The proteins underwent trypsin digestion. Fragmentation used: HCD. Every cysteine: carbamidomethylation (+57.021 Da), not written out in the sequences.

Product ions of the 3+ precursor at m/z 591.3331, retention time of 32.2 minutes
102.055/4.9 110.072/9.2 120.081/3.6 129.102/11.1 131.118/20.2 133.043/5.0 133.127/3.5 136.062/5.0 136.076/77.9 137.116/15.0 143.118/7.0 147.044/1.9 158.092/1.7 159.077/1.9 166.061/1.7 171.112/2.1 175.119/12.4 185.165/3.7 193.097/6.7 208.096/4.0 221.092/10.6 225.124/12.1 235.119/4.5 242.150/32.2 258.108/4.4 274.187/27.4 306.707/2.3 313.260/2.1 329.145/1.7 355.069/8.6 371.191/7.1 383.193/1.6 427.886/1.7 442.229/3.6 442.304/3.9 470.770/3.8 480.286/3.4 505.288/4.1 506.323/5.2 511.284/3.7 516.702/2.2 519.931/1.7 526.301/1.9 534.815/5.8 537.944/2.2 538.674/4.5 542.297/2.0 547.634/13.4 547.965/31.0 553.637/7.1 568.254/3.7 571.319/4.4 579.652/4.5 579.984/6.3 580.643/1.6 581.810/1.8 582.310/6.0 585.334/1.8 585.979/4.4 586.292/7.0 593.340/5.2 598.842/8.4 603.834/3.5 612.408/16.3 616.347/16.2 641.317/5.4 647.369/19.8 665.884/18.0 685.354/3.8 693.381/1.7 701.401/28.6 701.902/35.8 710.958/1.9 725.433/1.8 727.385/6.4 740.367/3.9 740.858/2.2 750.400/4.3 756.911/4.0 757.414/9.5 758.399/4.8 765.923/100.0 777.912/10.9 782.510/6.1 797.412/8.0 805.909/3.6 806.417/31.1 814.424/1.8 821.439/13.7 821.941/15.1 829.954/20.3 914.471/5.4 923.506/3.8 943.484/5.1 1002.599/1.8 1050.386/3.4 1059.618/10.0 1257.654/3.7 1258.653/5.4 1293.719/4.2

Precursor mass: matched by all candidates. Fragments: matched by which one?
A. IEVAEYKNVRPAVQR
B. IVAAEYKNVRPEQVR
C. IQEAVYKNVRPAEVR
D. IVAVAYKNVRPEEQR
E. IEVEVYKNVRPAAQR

C = IQEAVYKNVRPAEVR. The matched b and y ions number 2 for A, 3 for B, 13 for C, 3 for D and 3 for E.

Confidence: 0.99
Fragment annotation: Imm-E = 102.055, Imm-Y = 136.076, internal-AV-CO = 143.118, y1-NH3 = 158.092, internal-AV = 171.112, y1 = 175.119, b2-NH3 = 225.124, b2 = 242.150, internal-QE = 258.108, y2 = 274.187, internal-QEA = 329.145, b3 = 371.191, b4 = 442.229, y8++ = 470.770, y9-NH3++ = 526.301, y9++ = 534.815, y14+++ = 553.637, y5 = 571.319, precursor-H2O+++ = 585.334, y10++ = 616.347, y11++ = 665.884, y12++ = 701.401, y12++ 13C = 701.902, y13-H2O++ = 756.911, y13-NH3++ = 757.414, y13++ = 765.923, y14-NH3++ = 821.439, y14-NH3++ 13C = 821.941, y14++ = 829.954, y8-NH3 = 923.506